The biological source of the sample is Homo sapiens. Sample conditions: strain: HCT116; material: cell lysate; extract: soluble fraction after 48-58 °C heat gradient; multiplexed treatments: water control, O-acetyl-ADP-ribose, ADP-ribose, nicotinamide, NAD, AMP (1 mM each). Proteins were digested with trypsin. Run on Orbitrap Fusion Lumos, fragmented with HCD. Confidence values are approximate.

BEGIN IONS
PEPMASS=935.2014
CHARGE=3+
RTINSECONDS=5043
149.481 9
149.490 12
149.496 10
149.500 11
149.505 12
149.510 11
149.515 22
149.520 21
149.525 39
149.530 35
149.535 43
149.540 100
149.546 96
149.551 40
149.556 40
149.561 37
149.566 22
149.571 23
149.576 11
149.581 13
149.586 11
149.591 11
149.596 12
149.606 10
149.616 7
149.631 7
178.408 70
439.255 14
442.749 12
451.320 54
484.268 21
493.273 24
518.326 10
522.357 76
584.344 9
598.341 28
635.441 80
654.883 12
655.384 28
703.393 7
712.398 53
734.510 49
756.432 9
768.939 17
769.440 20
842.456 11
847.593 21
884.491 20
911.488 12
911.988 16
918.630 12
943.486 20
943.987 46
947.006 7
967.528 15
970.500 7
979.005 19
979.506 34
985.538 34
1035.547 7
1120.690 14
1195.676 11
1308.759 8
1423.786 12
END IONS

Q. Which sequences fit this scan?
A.
* (+304.21)-NVHTQTPLLDLM(+15.99)SDALVLAK(+304.21) 99%

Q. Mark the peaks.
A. 635.441 is y3 | 522.357 is y2 | 451.320 is y1 | 712.398 is b10²⁺ | 734.510 is y4 | 979.506 is b15²⁺+i | 985.538 is b6 | 598.341 is b8²⁺ | 655.384 is b3 | 493.273 is b6²⁺ | 484.268 is b6-H2O²⁺ | 847.593 is y5 | 943.486 is b14²⁺ | 884.491 is b5 | 769.440 is b11²⁺+i | 979.005 is b15²⁺ | 768.939 is b11²⁺ | 967.528 is b6-H2O | 439.255 is PLLD internal | 1120.690 is y8 | 654.883 is b9²⁺ | 1423.786 is b10 | 918.630 is y6 | 442.749 is b5²⁺ | 842.456 is b12²⁺ | 1195.676 is b8 | 518.326 is b2 | 756.432 is b4 | 1308.759 is b9 | 703.393 is b10-H2O²⁺ | 1035.547 is b16²⁺ | 970.500 is b15-NH3²⁺

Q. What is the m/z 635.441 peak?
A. m/z 635.441 = y3; the last 3 residues (LAK), charge 1+.

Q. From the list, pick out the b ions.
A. b2, b3, b4, b5, b6, b8, b9, b10, b11, b12, b14, b15 and b16.